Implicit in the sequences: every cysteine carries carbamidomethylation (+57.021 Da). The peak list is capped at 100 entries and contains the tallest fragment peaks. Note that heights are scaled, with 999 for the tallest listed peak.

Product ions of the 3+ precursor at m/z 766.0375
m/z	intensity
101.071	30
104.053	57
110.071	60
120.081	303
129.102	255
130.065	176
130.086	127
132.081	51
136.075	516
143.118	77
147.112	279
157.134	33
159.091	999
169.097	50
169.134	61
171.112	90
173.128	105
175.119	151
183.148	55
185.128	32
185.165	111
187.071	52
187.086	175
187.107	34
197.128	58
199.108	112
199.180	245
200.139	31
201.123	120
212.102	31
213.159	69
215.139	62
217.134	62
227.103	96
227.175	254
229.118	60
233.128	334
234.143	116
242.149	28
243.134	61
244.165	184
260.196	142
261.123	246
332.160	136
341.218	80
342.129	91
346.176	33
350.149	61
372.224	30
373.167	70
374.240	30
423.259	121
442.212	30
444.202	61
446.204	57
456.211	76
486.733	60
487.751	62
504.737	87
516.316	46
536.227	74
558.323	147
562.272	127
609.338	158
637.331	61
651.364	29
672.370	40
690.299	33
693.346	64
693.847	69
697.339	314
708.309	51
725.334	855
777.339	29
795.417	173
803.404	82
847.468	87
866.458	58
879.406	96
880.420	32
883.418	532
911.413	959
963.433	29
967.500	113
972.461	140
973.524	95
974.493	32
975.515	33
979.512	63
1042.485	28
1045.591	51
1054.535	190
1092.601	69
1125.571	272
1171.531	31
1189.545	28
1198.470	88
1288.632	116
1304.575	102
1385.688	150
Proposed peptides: {"RNFGSYWPYASTAWWYIK": "high, 99%"}
PTMs: none; Formula: C114H146N26O26; Calculated mass: 2295.0902 Da; Share of listed intensity explained: 63%; Backbone bonds with an ion: 13 of 17; Precursor neutral mass: 2295.091 Da; Residues the ladder does not order: R1-S5
Annotated peaks: {"immonium F": 120.081, "y1-H2O": 129.102, "y1-NH3": 130.086, "immonium Y": 136.075, "y1": 147.112, "immonium W": 159.091, "b4-H2O++": 229.118, "internal PY-CO": 233.128, "y2": 260.196, "internal PY": 261.123, "internal PYA": 332.160, "internal YW": 350.149, "internal WW": 373.167, "y3": 423.259, "internal AWW": 444.202, "internal STAW": 446.204, "b7++": 456.211, "b8++": 504.737, "internal WWY": 536.227, "b5": 562.272, "y4": 609.338, "y11++": 693.346, "y11++ isotope": 693.847, "a6": 697.339, "b6-NH3": 708.309, "b6": 725.334, "y5": 795.417, "y6": 866.458, "a7": 883.418, "b7": 911.413, "y7": 967.500, "y8": 1054.535, "y9": 1125.571, "b9": 1171.531, "y10": 1288.632, "y11": 1385.688}

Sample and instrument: Experimental condition: organism: microbial mat metagenome (Epsilon- and Gammaproteobacteria); material: filamentous microbial biofilm; setting: shallow-water marine gas vent, about 3 m depth; extract: total protein, Laemmli buffer and urea, in-gel trypsin digest; method: label-free nanoLC-MS/MS, C18, Q Exactive HF, data-dependent acquisition. Protease used: trypsin.